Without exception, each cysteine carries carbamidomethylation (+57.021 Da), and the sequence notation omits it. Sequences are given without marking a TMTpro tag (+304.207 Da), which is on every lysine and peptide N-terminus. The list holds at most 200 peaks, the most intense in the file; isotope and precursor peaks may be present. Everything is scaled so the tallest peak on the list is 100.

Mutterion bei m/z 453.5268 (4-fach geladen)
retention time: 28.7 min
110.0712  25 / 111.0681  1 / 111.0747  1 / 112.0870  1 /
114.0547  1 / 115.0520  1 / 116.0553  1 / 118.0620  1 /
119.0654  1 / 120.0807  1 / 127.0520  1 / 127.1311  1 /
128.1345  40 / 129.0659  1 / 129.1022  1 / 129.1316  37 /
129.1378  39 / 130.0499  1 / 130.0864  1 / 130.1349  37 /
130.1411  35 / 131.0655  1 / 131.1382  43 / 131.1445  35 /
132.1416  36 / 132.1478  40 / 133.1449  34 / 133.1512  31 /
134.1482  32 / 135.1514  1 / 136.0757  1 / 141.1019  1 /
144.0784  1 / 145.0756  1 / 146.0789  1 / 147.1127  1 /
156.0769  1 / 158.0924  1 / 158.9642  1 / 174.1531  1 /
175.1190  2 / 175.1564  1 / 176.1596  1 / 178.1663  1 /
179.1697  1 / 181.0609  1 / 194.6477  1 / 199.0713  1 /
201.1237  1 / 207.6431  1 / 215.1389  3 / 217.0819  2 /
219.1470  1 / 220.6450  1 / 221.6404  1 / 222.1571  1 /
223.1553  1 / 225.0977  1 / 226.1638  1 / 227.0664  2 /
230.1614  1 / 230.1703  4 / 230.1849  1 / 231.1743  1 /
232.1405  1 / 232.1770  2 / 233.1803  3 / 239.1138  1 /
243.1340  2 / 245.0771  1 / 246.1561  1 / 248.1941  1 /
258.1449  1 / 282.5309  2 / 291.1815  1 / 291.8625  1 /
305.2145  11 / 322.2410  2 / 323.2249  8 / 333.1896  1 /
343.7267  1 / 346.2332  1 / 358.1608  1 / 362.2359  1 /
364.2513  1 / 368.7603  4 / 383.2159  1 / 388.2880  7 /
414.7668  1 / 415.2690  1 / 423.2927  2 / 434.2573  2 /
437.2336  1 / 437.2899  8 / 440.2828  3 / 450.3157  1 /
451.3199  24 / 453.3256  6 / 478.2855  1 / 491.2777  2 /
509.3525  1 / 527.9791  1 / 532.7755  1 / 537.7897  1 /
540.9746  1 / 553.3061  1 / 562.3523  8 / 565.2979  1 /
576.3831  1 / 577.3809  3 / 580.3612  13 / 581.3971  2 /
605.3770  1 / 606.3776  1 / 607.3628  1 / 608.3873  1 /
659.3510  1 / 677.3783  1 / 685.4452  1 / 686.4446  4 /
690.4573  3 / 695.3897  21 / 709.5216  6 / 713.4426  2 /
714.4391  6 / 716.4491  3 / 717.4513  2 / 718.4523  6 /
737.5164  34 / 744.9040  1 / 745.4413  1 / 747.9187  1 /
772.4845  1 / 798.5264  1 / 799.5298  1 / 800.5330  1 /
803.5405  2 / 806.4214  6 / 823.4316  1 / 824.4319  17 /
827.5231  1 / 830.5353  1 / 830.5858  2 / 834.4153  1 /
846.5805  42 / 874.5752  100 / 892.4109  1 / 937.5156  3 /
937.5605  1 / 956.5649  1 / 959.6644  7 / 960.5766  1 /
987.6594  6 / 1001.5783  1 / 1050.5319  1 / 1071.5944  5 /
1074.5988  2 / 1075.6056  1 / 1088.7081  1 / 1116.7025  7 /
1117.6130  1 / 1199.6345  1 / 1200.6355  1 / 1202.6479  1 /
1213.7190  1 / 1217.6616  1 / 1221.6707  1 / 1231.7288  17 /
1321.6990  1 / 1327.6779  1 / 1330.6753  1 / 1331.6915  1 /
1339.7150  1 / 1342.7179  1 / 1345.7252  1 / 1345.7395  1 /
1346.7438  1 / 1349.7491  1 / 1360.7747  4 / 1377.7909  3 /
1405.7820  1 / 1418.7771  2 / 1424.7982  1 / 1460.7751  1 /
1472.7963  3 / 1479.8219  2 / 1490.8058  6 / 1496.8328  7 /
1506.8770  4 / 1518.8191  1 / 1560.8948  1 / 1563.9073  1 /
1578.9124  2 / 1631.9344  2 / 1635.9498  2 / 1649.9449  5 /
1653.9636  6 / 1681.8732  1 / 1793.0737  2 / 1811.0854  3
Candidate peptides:
1. KHIEDEK, 0.99
Modified residues: only the fixed ones
Monoisotopic mass: 1810.0770 Da
Bonds covered: 6 of 6
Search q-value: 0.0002
Protein match: Branched-chain alpha-ketoacid dehydrogenase kinase (Bckdk, Q00972)
Neutral mass: 1810.078 Da
Order not fixed by the main ion series: none
Ion assignments: [(451.3199, "y1"), (226.1638, "y1 2+"), (580.3612, "y2"), (695.3897, "y3"), (824.4319, "y4"), (937.5156, "y5"), (537.7897, "y6 2+"), (737.5164, "b1"), (874.5752, "b2"), (987.6594, "b3"), (1116.7025, "b4"), (1231.7288, "b5"), (1360.7747, "b6"), (562.3523, "y2-H2O"), (677.3783, "y3-H2O"), (806.4214, "y4-H2O"), (1213.7190, "b5-H2O"), (607.3628, "b5-H2O 2+"), (709.5216, "a1"), (846.5805, "a2"), (959.6644, "a3"), (1088.7081, "a4"), (1811.0854, "parent"), (215.1389, "internal IE-CO"), (217.0819, "internal ED-CO"), (227.0664, "internal ED-H2O"), (243.1340, "internal IE"), (245.0771, "internal ED"), (358.1608, "internal IED"), (110.0712, "imm H"), (305.2145, "tag ion"), (127.1311, "tag reporter"), (128.1345, "tag reporter"), (129.1316, "tag reporter"), (129.1378, "tag reporter"), (130.1349, "tag reporter"), (130.1411, "tag reporter"), (131.1382, "tag reporter"), (131.1445, "tag reporter"), (132.1416, "tag reporter"), (132.1478, "tag reporter"), (133.1449, "tag reporter"), (133.1512, "tag reporter"), (134.1482, "tag reporter"), (135.1514, "tag reporter"), (111.0747, "imm H M+1")]

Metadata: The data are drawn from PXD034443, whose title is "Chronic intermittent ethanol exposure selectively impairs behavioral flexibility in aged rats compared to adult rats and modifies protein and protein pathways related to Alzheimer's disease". Source organism: Rattus norvegicus. Sample details: material: hippocampus; time: aged (70 weeks old at start); tmt mix: ethanol gavage and water gavage rats; fraction: 4. Proteins were digested with trypsin. Instrument: Q Exactive HF.